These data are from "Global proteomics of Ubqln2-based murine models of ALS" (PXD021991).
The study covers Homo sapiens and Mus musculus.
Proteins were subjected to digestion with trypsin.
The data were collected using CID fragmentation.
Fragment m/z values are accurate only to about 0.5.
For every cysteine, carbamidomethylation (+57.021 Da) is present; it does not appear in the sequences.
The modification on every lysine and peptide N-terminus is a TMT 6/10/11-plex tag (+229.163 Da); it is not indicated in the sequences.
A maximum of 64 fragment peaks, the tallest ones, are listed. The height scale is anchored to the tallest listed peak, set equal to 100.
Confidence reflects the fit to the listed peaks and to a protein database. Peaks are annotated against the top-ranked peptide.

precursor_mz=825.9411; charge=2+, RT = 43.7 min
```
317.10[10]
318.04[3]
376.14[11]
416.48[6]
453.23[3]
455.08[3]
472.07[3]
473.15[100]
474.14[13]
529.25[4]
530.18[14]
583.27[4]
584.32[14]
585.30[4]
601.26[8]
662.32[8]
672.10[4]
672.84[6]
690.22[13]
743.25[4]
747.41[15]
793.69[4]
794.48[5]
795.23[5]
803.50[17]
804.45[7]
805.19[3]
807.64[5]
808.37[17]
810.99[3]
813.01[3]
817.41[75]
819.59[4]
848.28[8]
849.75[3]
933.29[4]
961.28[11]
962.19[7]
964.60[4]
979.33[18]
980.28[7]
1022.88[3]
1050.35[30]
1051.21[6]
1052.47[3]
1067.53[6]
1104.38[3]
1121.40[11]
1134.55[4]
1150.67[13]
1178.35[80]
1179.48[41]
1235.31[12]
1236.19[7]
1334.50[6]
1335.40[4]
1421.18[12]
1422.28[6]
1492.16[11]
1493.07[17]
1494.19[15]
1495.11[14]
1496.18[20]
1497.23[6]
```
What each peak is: 317.10 (b1), 376.14 (y1), 473.15 (y2), 474.14 (y2+i), 530.18 (b3), 583.27 (y3-H2O), 584.32 (y3-NH3), 585.30 (y3-NH3+i), 601.26 (y3), 662.32 (a4), 690.22 (b4), 747.41 (b5), 803.50 (y5), 804.45 (y5+i), 848.28 (b6), 961.28 (b7-H2O or y7), 979.33 (b7), 980.28 (b7+i), 1050.35 (b8), 1051.21 (b8+i), 1104.38 (y8-NH3), 1121.40 (y8), 1178.35 (b9), 1179.48 (b9+i), 1235.31 (y9), 1236.19 (y9+i), 1334.50 (y10), 1335.40 (y10+i)
Plausible peptides:
  SVNCGTMAQPK (0.99)
Modified residues: only the fixed ones
Monoisotopic mass: 1649.8635 Da
Precursor mass error: +2.5 ppm
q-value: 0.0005
Source protein: Septin-7 (Septin7, O55131)